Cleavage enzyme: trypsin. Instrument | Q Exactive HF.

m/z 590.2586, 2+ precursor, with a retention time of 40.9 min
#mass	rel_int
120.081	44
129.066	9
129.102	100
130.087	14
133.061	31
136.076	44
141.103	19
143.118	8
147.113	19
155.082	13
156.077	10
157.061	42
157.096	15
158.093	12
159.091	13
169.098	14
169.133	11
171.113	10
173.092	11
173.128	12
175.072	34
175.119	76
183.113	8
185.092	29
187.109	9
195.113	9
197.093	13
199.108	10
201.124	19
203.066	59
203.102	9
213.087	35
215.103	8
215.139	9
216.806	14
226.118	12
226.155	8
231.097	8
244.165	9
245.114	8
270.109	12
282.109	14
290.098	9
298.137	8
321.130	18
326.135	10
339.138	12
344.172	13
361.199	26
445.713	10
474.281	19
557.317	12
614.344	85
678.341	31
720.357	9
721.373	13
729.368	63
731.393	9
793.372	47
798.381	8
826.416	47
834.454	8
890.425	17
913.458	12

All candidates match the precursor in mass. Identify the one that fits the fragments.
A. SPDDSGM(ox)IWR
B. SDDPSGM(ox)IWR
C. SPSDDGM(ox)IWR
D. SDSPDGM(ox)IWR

Candidate D, SDSPDGM(ox)IWR. Ion matches (b and y): 5 for A, 5 for B, 6 for C and 9 for D.

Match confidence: very strong, 99%
Fragment assignments: 175.119 y1+; 361.199 y2+; 474.281 y3+; 678.341 y5+; 793.372 y6+; 890.425 y7+; 445.713 y7++; 203.066 b2+; 290.098 b3+; 158.093 y1-NH3+; 344.172 y2-NH3+; 557.317 y4-CH4SO+; 614.344 y5-CH4SO+; 729.368 y6-CH4SO+; 826.416 y7-CH4SO+; 913.458 y8-CH4SO+; 175.072 a2+; 270.109 int(PDG); 159.091 imm W